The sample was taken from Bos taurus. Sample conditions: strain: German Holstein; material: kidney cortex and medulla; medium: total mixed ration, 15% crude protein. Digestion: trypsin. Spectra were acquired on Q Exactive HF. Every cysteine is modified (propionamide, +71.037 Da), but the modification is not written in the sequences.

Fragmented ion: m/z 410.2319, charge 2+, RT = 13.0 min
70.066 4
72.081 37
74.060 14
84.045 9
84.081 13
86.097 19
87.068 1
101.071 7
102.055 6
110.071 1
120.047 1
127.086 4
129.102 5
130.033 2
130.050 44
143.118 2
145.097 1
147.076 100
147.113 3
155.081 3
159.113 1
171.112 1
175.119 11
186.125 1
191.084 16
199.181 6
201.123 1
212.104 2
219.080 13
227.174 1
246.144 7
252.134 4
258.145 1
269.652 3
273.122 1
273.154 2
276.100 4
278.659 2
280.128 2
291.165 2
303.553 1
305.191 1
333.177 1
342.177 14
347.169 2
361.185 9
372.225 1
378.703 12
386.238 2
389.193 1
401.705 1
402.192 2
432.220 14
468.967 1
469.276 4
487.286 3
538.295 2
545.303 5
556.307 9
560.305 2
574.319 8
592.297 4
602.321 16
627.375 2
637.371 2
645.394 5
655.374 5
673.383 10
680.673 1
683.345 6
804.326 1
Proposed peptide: KGSITSVQ (confidence 0.99)
PTMs: none
Chemical formula: C34H62N10O13
Calculated mass: 818.4498 Da
Intensity explained: 60%
Bond coverage: 6 of 7
Precursor neutral mass: 818.449 Da
Order not shown by the fragments: K1-G2
Marked peaks: 72.081 imm V | 74.060 imm T | 84.045 imm Q-NH3 | 84.081 imm K-NH3 | 86.097 imm L/I | 101.071 imm Q | 130.050 y1-NH3 | 147.076 y1 | 186.125 b2 | 201.123 internal SI | 246.144 y2 | 258.145 internal GSI | 273.154 b3 | 278.659 b6-H2O^2 | 333.177 y3 | 386.238 b4 | 469.276 b5-H2O | 487.286 b5 | 556.307 b6-H2O | 574.319 b6 | 645.394 a7 | 655.374 b7-H2O | 673.383 b7